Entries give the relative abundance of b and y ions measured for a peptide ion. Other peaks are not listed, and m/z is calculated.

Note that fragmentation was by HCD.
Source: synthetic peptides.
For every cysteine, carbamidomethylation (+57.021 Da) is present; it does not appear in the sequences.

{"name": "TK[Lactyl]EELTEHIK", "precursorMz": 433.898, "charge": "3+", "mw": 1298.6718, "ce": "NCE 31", "mz_array": [147.113, 199.132, 260.197, 263.653, 302.171, 314.177, 370.719, 387.698, 431.214, 435.240, 452.219, 499.761, 520.748, 526.298, 560.256, 599.819, 627.346, 673.340, 740.430, 869.473, 903.431, 998.515], "intensity_array": [100, 5, 19, 1, 36, 7, 3, 4, 21, 3, 2, 10, 1, 29, 41, 7, 47, 4, 10, 6, 2, 2], "annotation": ["y1", "y3²⁺", "y2", "y4²⁺", "b2", "y5²⁺", "y6²⁺", "b6²⁺", "b3", "y7²⁺", "b7²⁺", "y8²⁺", "b8²⁺", "y4", "b4", "y9²⁺", "y5", "b5", "y6", "y7", "b7", "y8"]}

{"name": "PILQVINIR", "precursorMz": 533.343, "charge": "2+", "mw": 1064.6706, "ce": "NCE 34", "mz_array": [175.119, 211.144, 288.203, 324.228, 402.246, 452.287, 515.330, 551.355, 614.398, 742.457, 855.541, 968.625], "intensity_array": [14, 39, 3, 7, 7, 5, 19, 2, 28, 43, 100, 18], "annotation": ["y1", "b2", "y2", "b3", "y3", "b4", "y4", "b5", "y5", "y6", "y7", "y8"]}

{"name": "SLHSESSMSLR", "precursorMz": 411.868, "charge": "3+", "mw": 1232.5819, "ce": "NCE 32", "mz_array": [175.119, 188.121, 201.123, 253.641, 277.632, 288.203, 297.157, 321.148, 338.182, 375.235, 405.195, 425.214, 506.276, 554.257, 593.308, 641.289, 680.340, 728.321, 809.382], "intensity_array": [86, 12, 23, 4, 7, 27, 10, 6, 23, 100, 12, 23, 53, 19, 18, 8, 9, 13, 4], "annotation": ["y1", "y3²⁺", "b2", "y4²⁺", "b5²⁺", "y2", "y5²⁺", "b6²⁺", "b3", "y3", "y7²⁺", "b4", "y4", "b5", "y5", "b6", "y6", "b7", "y7"]}

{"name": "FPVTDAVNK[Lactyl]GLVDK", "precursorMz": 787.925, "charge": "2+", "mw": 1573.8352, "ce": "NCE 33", "mz_array": [147.113, 245.128, 262.140, 344.197, 361.208, 445.245, 474.292, 508.293, 522.772, 531.314, 551.282, 560.271, 616.330, 631.309, 665.864, 714.391, 730.377, 731.430, 844.420, 845.473, 944.541, 1015.578, 1044.536, 1101.557, 1130.605, 1214.642, 1231.653, 1313.710, 1330.721, 1427.774], "intensity_array": [16, 67, 33, 15, 16, 9, 8, 2, 5, 28, 1, 6, 1, 6, 2, 18, 6, 19, 4, 42, 24, 31, 3, 4, 36, 7, 100, 4, 41, 6], "annotation": ["y1", "b2", "y2", "b3", "y3", "b4", "y4", "y9²⁺", "b9²⁺", "y5", "b10²⁺", "b5", "y11²⁺", "b6", "y12²⁺", "y13²⁺", "b7", "y6", "b8", "y7", "y8", "y9", "b9", "b10", "y10", "b11", "y11", "b12", "y12", "y13"]}

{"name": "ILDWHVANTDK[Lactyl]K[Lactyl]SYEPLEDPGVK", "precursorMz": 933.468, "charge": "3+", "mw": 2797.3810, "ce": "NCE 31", "mz_array": [147.113, 227.175, 246.181, 303.203, 333.174, 342.202, 379.208, 400.255, 427.735, 492.256, 515.282, 528.282, 583.285, 617.304, 644.325, 665.341, 683.344, 717.362, 757.409, 764.409, 783.402, 817.420, 826.918, 835.446, 854.462, 908.449, 949.489, 972.971, 983.504, 1050.537, 1146.568, 1165.564, 1233.600, 1365.680, 1433.716, 1565.796, 1748.859], "intensity_array": [7, 4, 2, 2, 1, 4, 2, 100, 16, 1, 13, 3, 1, 3, 11, 11, 6, 1, 8, 23, 4, 2, 1, 14, 59, 2, 5, 1, 20, 2, 9, 9, 22, 9, 2, 5, 1], "annotation": ["y1", "b2", "y2", "y3", "b5²⁺", "b3", "y7²⁺", "y4", "y8²⁺", "y9²⁺", "y5", "b4", "b10²⁺", "y11²⁺", "y6", "b5", "b11²⁺", "y12²⁺", "y7", "b6", "b12²⁺", "y13²⁺", "b13²⁺", "b7", "y8", "b14²⁺", "b8", "b15²⁺", "y9", "b9", "y10", "b10", "y11", "b11", "y12", "b12", "y14"]}

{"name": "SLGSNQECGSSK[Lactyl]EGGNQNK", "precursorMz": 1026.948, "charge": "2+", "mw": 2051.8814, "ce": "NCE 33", "mz_array": [147.113, 201.123, 258.145, 261.156, 389.214, 459.220, 560.279, 617.300, 716.321, 746.343, 946.459, 1033.491, 1120.523, 1177.544], "intensity_array": [9, 20, 16, 40, 11, 16, 21, 100, 12, 59, 28, 47, 26, 67], "annotation": ["y1", "b2", "b3", "y2", "y3", "b5", "y5", "y6", "b7", "y7", "y8", "y9", "y10", "y11"]}

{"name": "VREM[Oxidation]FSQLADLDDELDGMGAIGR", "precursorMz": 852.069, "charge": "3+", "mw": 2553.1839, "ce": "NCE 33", "mz_array": [175.119, 232.140, 345.224, 416.262, 473.283, 661.345, 679.323, 766.355, 776.372, 889.456, 894.414, 1007.498, 1018.499, 1078.535, 1133.526, 1193.562, 1248.552, 1361.637, 1476.663], "intensity_array": [63, 36, 14, 18, 46, 100, 14, 14, 68, 43, 56, 16, 23, 15, 32, 48, 42, 15, 17], "annotation": ["y1", "y2", "y3", "y4", "y5", "y7", "b5", "b6", "y8", "y9", "b7", "b8", "y10", "b9", "y11", "b10", "y12", "y13", "y14"]}

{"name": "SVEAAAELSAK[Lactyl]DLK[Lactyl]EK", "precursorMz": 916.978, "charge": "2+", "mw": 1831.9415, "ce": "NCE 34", "mz_array": [147.113, 187.108, 276.155, 316.150, 387.187, 458.225, 476.271, 529.262, 589.356, 658.304, 704.383, 771.388, 904.499, 975.536, 1062.568, 1175.652, 1304.694, 1375.731, 1446.769, 1517.806, 1646.848], "intensity_array": [10, 56, 12, 49, 48, 24, 58, 11, 37, 11, 44, 7, 44, 49, 100, 64, 57, 58, 28, 10, 4], "annotation": ["y1", "b2", "y2", "b3", "b4", "b5", "y3", "b6", "y4", "b7", "y5", "b8", "y6", "y7", "y8", "y9", "y10", "y11", "y12", "y13", "y14"]}

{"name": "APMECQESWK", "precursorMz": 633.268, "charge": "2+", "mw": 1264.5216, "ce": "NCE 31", "mz_array": [147.113, 169.097, 333.192, 339.166, 420.224, 429.180, 549.223, 549.267, 589.211, 597.750, 677.325, 717.269, 837.356, 846.312, 933.344, 966.399, 1097.439, 1194.492], "intensity_array": [74, 37, 22, 1, 26, 8, 4, 12, 2, 100, 8, 1, 28, 2, 1, 41, 43, 4], "annotation": ["y1", "b2", "y2", "y5²⁺", "y3", "b4", "y8²⁺", "y4", "b5", "y9²⁺", "y5", "b6", "y6", "b7", "b8", "y7", "y8", "y9"]}